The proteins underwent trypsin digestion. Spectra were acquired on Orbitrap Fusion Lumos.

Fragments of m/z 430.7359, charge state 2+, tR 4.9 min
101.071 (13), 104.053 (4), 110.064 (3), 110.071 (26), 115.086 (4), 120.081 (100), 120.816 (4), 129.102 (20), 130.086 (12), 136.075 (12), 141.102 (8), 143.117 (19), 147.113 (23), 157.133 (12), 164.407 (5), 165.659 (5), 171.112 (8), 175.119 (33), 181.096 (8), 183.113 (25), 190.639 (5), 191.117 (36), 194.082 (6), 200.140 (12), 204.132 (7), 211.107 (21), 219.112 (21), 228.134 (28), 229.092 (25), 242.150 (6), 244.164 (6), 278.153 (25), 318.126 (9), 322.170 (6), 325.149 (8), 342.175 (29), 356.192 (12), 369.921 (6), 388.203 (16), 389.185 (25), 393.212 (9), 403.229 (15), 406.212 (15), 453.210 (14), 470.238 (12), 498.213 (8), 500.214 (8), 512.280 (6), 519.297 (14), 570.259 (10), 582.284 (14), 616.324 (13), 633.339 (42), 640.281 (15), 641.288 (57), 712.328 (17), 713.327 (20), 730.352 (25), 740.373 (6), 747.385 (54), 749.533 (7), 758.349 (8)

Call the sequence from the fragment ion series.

Precursor m/z 430.7359, charge 2+, neutral mass 859.457 Da.

y ladder as read from the C-terminus, with water plus a proton (19.018) as the base:
y1 147.113: +128.095 = K
y2 278.153: +131.040 = M
y3 406.212: +128.059 = Q
y4 519.297: +113.085 = L/I
y5 633.339: +114.042 = N
y6 747.385: +114.046 = N
From the end of the y ladder to the whole peptide (MH+): 113.08 = L/I

b ions, from the N-terminus, starting at a proton (1.007):
b2 228.134: +227.127 = a gap that may be A + R, or L/I + N, or Q + V (this step gives no order)
b3 342.175: +114.041 = N

Calculated mass 859.459 Da; matched peptide LNNLQMK. The ladders do not distinguish L from I.

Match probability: 99%
Matched peaks: y6 at 747.385, y5 at 633.339, b3 at 342.175, b2 at 228.134, y6-17 at 730.352, y3-17 at 389.185, y2 at 278.153, y1 at 147.113, b2-17 at 211.107, y1-18 at 129.102, y3-18 at 388.203, y3 at 406.212, y4 at 519.297, imm. Q at 101.071, y1-17 at 130.086, internal-NNLQ at 470.238, a2 at 200.140, internal-NLQ at 356.192, b3-17 at 325.149, imm. M at 104.053